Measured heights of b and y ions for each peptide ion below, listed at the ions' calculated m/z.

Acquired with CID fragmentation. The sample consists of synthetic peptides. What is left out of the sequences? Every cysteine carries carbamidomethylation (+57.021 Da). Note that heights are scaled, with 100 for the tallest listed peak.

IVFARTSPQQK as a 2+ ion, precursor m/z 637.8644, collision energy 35
213.16 11 b2
275.17 9 y2
360.23 4 b3
388.23 1 b7^2
403.23 4 y3
422.74 1 y7^2
431.27 1 b4
458.25 8 y8^2
500.28 54 y4
531.79 100 y9^2
564.81 9 b10^2
581.32 39 y10^2
587.37 29 b5
688.41 26 b6
775.45 83 b7
844.46 12 y7
872.50 3 b8
915.50 17 y8
1000.56 77 b9
1062.57 62 y9
1128.62 44 b10
1161.64 3 y10

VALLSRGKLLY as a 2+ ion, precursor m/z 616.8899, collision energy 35
182.08 5 y1
284.20 15 b3
295.17 10 y2
397.28 4 b4
408.25 3 y3
413.27 3 b8^2
469.81 40 b9^2
475.30 13 y8^2
526.35 100 b10^2
531.84 85 y9^2
536.34 2 y4
567.36 24 y10^2
593.37 11 y5
640.41 12 b6
697.44 3 b7
749.47 4 y6
825.53 43 b8
836.50 30 y7
938.61 30 b9
949.58 19 y8
1051.70 14 b10
1062.67 12 y9
1133.70 1 y10

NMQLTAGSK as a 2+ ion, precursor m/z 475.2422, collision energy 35
147.11 1 y1
234.14 2 y2
246.09 21 b2
291.17 7 y3
352.70 2 y7^2
362.20 8 y4
374.15 21 b3
418.22 20 y8^2
463.25 21 y5
487.23 8 b4
576.34 42 y6
588.28 4 b5
659.32 2 b6
704.39 100 y7
716.34 2 b7
803.37 3 b8

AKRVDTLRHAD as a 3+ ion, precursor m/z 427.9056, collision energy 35
134.04 5 y1
200.14 2 b2
205.08 11 y2
228.16 1 b4^2
249.62 2 y4^2
285.67 18 b5^2
306.17 3 y5^2
336.20 3 b6^2
342.14 2 y3
356.24 5 b3
356.69 100 y6^2
392.74 6 b7^2
414.20 5 y7^2
455.31 3 b4
463.74 2 y8^2
470.79 20 b8^2
498.24 15 y4
539.32 99 b9^2
541.79 19 y9^2
570.34 61 b5
574.84 24 b10^2
605.84 9 y10^2
611.33 5 y5
712.37 10 y6
784.47 1 b7
940.57 1 b8

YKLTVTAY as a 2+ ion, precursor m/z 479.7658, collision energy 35
182.08 100 y1
253.12 36 y2
292.17 27 b2
353.71 4 b6^2
354.17 37 y3
389.23 35 b7^2
398.23 67 y7^2
405.25 10 b3
453.23 33 y4
506.30 36 b4
554.28 11 y5
605.37 48 b5
667.37 30 y6
706.41 35 b6
777.45 100 b7
795.46 5 y7

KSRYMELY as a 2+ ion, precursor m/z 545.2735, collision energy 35
182.08 6 y1
295.17 5 y2
333.67 1 b5^2
372.24 1 b3
398.19 5 b6^2
424.21 2 y3
454.74 100 b7^2
481.23 1 y7^2
666.34 7 b5
795.38 8 b6
908.47 8 b7
961.44 5 y7

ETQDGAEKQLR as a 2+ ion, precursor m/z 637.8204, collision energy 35
288.20 9 y2
401.23 68 y7^2
416.26 27 y3
458.75 9 y8^2
474.18 9 b4
522.78 23 y9^2
544.36 41 y4
573.30 59 y10^2
602.24 5 b6
673.40 27 y5
731.28 5 b7
744.44 9 y6
801.46 100 y7
916.48 27 y8
1044.54 5 y9

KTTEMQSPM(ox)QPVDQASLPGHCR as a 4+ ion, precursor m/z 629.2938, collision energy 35
313.65 4 y5^2
370.19 2 y6^2
380.85 2 y10^3
403.69 2 b7^2
446.22 7 y12^3
452.22 2 b8^2
460.24 6 b4
472.21 1 y3
488.91 3 y13^3
513.25 2 y9^2
525.73 5 b9^2
529.23 2 y4
537.92 3 y14^3
570.76 100 y10^2
589.76 16 b10^2
591.28 12 b5
599.28 25 y16^3
620.30 35 y11^2
641.96 2 y17^3
668.82 67 y12^2
685.65 9 y18^3
687.82 2 b12^2
719.34 9 b6
728.66 4 y19^3
732.85 21 y13^2
739.37 3 y6
745.34 2 b13^2
762.34 4 y20^3
780.69 2 b21^3
806.37 25 b7
809.37 1 b14^2
826.40 2 y7
844.88 1 b15^2
854.90 21 y15^2
888.40 2 b16^2
898.41 7 y16^2
944.94 2 b17^2
1050.46 2 b9
1178.52 2 b10

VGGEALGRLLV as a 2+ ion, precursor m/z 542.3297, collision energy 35
214.12 1 b3
231.17 6 y2
343.16 4 b4
344.25 3 y3
370.71 2 b8^2
371.25 1 y7^2
414.20 5 b5
427.25 27 b9^2
464.28 2 y9^2
483.79 100 b10^2
492.80 2 y10^2
500.36 4 y4
527.28 17 b6
557.38 43 y5
584.30 2 b7
670.46 19 y6
740.40 10 b8
741.50 18 y7
853.49 30 b9
927.56 3 y9
966.57 8 b10
984.58 2 y10

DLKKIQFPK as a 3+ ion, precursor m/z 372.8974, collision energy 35
147.11 12 y1
229.12 9 b2
244.17 6 y2
260.15 6 y4^2
316.69 9 y5^2
357.21 31 b3
363.73 100 b6^2
380.74 9 y6^2
391.23 6 y3
437.26 12 b7^2
444.79 94 y7^2
485.31 9 b4
485.79 16 b8^2
501.33 16 y8^2
519.29 6 y4
632.38 6 y5
760.47 3 y6

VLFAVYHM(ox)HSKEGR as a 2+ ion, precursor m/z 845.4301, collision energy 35
360.23 14 b3
361.18 22 y3
430.71 8 y7^2
431.27 29 b4
489.28 17 y4
499.24 12 y8^2
530.33 27 b5
557.78 10 b9^2
576.31 49 y5
580.77 15 y9^2
601.29 3 b10^2
630.30 12 y10^2
665.34 12 b11^2
665.82 31 y11^2
693.40 24 b6
713.37 73 y6
729.86 7 b12^2
739.35 47 y12^2
758.37 3 b13^2
795.90 19 y13^2
830.46 46 b7
860.40 46 y7
977.49 25 b8
997.46 80 y8
1114.55 12 b9
1160.53 100 y9
1201.58 12 b10
1259.59 31 y10
1329.68 10 b11
1330.63 15 y11
1458.72 10 b12
1477.70 2 y12
1515.74 8 b13

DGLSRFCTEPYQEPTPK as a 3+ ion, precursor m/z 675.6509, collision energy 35
244.17 2 y2
286.14 3 b3
345.21 1 y3
350.19 1 y6^2
373.17 2 b4
418.69 3 b7^2
442.27 8 y4
469.21 7 b8^2
480.25 95 y8^2
529.27 7 b5
533.73 46 b9^2
544.77 3 y9^2
571.31 9 y5
582.26 7 b10^2
595.29 2 y10^2
663.79 11 b11^2
699.37 14 y6
727.82 8 b12^2
748.84 5 y12^2
792.34 13 b13^2
826.89 4 y13^2
836.37 8 b7
840.87 1 b14^2
862.43 7 y7
870.41 38 y14^2
891.39 8 b15^2
926.95 2 y15^2
937.42 6 b8
939.92 1 b16^2
959.48 100 y8
1066.46 55 b9
1088.53 3 y9